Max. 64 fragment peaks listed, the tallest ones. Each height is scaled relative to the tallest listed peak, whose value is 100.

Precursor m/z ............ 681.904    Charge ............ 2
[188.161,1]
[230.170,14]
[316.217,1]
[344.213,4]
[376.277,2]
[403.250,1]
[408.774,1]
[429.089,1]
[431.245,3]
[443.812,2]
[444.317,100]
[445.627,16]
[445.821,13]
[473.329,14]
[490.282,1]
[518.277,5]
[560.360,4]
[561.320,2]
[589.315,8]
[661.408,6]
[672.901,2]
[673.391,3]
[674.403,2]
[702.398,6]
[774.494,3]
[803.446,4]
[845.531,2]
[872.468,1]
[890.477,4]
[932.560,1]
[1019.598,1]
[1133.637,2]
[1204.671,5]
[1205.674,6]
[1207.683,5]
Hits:
1) [+229.1629]-NSSAITSPK[+229.1629] - 99%
Elemental formula: C53[13C]8H105N13[15N]2O19 | Calculated monoisotopic mass: 1361.7920 Da | Share of listed intensity explained: 38% | Bond coverage: 8 of 8 | Source protein: Calcium/calmodulin-dependent protein kinase type II subunit beta (Camk2b, P08413) | Protein positions: 361-369 | Organism: Rattus norvegicus | Neutral mass: 1361.793 Da
Explained peaks:
230.170: whole tag
316.217: a1
344.213: b1
376.277: y1
403.250: a2
431.245: b2
473.329: y2
490.282: a3
518.277: b3
560.360: y3
561.320: a4
589.315: b4
661.408: y4
672.901: prec-H2O++
673.391: prec-NH3++
674.403: a5
702.398: b5
774.494: y5
803.446: b6
845.531: y6
872.468: b7-H2O
890.477: b7
932.560: y7
1019.598: y8

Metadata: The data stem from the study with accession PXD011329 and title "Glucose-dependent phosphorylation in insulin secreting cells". organism=Rattus norvegicus. The study asks how glucose stimulation changes protein phosphorylation and kinase activity over time in insulin-secreting rat beta-cells. INS-1E cells were exposed to high glucose (16.7 mM) or kept at low glucose (2.5 mM) for 5, 30 and 60 min. Samples were TMT10plex-multiplexed, so each run holds several conditions, and both phospho-enriched and non-enriched fractions were analysed. RIPA lysis, TCEP reduction, iodoacetamide alkylation, methanol/chloroform precipitation, trypsin/LysC digestion, TMT10plex labelling and pooling, TiO2 phosphopeptide enrichment; nano RP-LC MS/MS on an LTQ Orbitrap Elite with C18 PepMap columns. Enzyme: trypsin. Instrument: LTQ Orbitrap Elite.